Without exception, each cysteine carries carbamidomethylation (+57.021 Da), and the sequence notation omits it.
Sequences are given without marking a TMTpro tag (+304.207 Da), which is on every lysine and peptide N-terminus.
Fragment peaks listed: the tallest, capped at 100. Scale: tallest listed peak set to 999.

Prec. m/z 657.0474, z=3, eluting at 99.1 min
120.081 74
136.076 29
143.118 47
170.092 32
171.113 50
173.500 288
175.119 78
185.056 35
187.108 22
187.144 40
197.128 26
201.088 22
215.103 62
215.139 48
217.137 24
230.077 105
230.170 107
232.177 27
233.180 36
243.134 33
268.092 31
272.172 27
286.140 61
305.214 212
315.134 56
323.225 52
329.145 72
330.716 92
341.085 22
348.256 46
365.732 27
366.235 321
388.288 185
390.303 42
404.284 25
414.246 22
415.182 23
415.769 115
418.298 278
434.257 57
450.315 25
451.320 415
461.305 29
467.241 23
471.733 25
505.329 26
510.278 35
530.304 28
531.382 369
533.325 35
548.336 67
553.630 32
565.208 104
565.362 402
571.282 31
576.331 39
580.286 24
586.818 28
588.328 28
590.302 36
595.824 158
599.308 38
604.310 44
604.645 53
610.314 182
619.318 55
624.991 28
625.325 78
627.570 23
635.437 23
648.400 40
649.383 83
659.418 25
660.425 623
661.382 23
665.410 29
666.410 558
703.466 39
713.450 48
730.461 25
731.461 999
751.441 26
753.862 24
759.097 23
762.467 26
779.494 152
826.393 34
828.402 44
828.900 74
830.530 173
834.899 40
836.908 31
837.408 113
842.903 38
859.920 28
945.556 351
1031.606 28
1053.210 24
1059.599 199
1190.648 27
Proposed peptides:
1. LIEAVDNMLTNK - 99%
Molecular formula: C74[13C]14H151N17[15N]4O26S; Monoisotopic mass: 1968.1211 Da; Error: -0.4 ppm; Intensity explained: 61%; Protein match: EH-domain containing 4 (Ehd4, Q8R3Z7); Residues the ladder does not order: none
Annotation: 731.461 b4; 660.425 b3; 666.410 y3; 451.320 y1; 565.362 y2; 531.382 b2; 945.556 b6; 418.298 b1; 305.214 intact tag; 1059.599 b7; 830.530 b5; 779.494 y4; 230.077 int DN; 649.383 y3-NH3; 329.145 int VDN; 548.336 y2-NH3; 215.103 int VD; 286.140 int AVD; 171.113 int AV; 713.450 b4-H2O; 215.139 int LT; 143.118 int AV-CO; 390.303 a1; 648.400 y3-H2O; 187.144 int LT-CO; 703.466 a4; 243.134 int IE; 1031.606 a7; 1190.648 b8; 197.128 int LT-H2O; 762.467 y4-NH3; 415.182 int EAVD; 201.088 int EA; 187.108 int VD-CO

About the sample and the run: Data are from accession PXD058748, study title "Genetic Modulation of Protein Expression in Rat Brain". The sample was prepared from Rattus norvegicus. Sample details: material: whole brain. Enzyme used for proteolysis: trypsin. How were the spectra acquired? On Orbitrap Fusion, using HCD.